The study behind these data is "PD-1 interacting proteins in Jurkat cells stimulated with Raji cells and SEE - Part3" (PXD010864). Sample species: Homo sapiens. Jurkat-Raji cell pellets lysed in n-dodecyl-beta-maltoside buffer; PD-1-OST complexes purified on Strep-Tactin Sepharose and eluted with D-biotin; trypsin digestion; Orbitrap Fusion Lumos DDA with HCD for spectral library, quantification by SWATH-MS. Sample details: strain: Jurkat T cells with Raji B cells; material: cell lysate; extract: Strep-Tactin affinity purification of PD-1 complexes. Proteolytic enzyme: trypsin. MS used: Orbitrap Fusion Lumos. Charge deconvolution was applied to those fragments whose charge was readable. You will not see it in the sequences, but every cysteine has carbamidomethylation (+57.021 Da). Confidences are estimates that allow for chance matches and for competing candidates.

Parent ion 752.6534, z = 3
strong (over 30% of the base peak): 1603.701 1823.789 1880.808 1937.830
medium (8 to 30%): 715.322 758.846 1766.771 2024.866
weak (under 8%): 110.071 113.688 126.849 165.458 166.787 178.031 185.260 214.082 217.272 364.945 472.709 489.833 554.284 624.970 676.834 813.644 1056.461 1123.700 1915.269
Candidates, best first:
* GSSSGGGYSSGSSSYGSGGRQSGSR | 0.90
Elemental formula: C86H134N32O40; Explained intensity: 87%; Source protein: Keratin, type II cytoskeletal 2 epidermal (KRT2, P35908); Position in protein: 525-549; Protein's organism: Homo sapiens; Precursor neutral mass: 2254.938 Da
Peak identities: 715.322 is y_15^2; 758.846 is y_16^2; 1603.701 is y_17; 1766.771 is y_18; 1823.789 is y_19; 1880.808 is y_20; 1937.830 is y_21; 2024.866 is y_22; 1056.461 is y_23^2; 214.082 is b_3-18